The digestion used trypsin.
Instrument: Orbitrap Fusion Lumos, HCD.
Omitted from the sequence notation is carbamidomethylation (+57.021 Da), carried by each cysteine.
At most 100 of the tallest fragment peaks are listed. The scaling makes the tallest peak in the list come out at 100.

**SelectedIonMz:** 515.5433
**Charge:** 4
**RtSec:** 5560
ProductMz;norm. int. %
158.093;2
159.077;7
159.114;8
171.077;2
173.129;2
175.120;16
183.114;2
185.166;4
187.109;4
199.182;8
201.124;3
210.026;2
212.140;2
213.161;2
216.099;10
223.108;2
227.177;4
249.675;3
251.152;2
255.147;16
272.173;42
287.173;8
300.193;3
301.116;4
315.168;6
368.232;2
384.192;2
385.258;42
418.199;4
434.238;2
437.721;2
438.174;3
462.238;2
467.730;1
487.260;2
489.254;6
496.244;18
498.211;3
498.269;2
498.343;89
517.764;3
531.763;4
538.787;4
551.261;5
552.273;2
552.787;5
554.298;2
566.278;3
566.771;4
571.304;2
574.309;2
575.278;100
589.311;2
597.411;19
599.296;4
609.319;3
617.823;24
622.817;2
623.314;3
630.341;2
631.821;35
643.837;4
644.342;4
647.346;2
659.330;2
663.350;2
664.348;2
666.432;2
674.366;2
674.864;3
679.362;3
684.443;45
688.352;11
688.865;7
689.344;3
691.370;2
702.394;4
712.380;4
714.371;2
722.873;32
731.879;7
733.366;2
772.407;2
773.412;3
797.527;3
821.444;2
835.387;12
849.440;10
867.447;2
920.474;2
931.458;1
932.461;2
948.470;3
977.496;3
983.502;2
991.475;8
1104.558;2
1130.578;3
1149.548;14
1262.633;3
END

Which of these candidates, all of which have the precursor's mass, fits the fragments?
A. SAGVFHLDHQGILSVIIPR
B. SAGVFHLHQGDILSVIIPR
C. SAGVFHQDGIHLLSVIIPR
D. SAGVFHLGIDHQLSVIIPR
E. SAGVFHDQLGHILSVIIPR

B fits best.

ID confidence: 99%
Fragment annotation: 575.278 b11++ | 498.343 y4+ | 684.443 y6+ | 385.258 y3+ | 272.173 y2+ | 631.821 b12++ | 722.873 b14-H2O++ | 597.411 y5+ | 175.120 y1+ | 255.147 y2-NH3+ | 1149.548 b11+ | 216.099 b3+ | 849.440 b8+ | 287.173 a4+ | 159.114 int(SV-CO) | 199.182 int(IL-CO) | 731.879 b14++ | 159.077 b2+ | 489.254 b9++ | 315.168 b4+ | 712.380 b7+ | 599.296 b6+ | 187.109 int(SV) | 566.771 b11-NH3++ | 301.116 int(QGD) | 185.166 int(VI-CO) | 227.177 int(IL) | 566.278 b11-H2O++ | 517.764 b10++ | 1262.633 b12+ | 249.675 y4++ | 438.174 int(HQGD) | 300.193 int(LSV) | 201.124 int(LS) | 797.527 y7+ | 679.362 b13-H2O++ | 977.496 b9+ | 623.314 b12-H2O++ isotope | 821.444 a8+ | 213.161 int(VI) | 368.232 y3-NH3+ | 158.093 y1-NH3+ | 772.407 b15-H2O++ | 622.817 b12-H2O++ | 462.238 b5+ | 571.304 a6+ | 183.114 int(LS-H2O) | 666.432 y6-H2O+ | 173.129 int(LS-CO) | 251.152 int(HL)